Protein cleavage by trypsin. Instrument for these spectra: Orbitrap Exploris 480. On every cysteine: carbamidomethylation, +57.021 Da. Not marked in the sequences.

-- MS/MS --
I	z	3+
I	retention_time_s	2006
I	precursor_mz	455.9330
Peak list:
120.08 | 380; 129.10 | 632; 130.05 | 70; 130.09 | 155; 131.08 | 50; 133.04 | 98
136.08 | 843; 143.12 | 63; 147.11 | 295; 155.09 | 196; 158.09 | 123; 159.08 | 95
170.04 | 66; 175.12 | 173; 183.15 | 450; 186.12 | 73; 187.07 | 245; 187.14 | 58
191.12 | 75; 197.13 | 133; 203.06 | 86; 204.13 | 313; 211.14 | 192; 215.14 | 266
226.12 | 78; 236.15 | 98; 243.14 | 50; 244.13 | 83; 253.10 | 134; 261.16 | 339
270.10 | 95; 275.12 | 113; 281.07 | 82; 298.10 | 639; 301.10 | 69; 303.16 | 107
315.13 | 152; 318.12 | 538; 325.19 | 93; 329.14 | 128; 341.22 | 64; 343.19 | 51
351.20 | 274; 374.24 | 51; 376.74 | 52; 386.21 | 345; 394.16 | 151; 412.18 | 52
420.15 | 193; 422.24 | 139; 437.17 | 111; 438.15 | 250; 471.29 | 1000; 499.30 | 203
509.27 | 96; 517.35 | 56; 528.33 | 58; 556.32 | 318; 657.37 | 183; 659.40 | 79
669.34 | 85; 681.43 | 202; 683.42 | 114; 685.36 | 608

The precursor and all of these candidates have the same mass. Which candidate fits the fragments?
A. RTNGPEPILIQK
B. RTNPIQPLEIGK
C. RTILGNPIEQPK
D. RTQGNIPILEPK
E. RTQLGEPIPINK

Answer: E (RTQLGEPIPINK). The number of matched b and y ions is 1 for A, 2 for B, 2 for C, 2 for D and 12 for E.

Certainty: confident, 99%
Peak assignments: y1-H2O = 129.10, y1-NH3 = 130.09, y2++ = 131.08, y1 = 147.11, y4++ = 236.15, y2-NH3 = 244.13, y2 = 261.16, int. PIN = 325.19, y6++ = 341.22, y3 = 374.24, b3 = 386.21, y4 = 471.29, b4 = 499.30, a5 = 528.33, b5 = 556.32, a6 = 657.37, y6 = 681.43, b6 = 685.36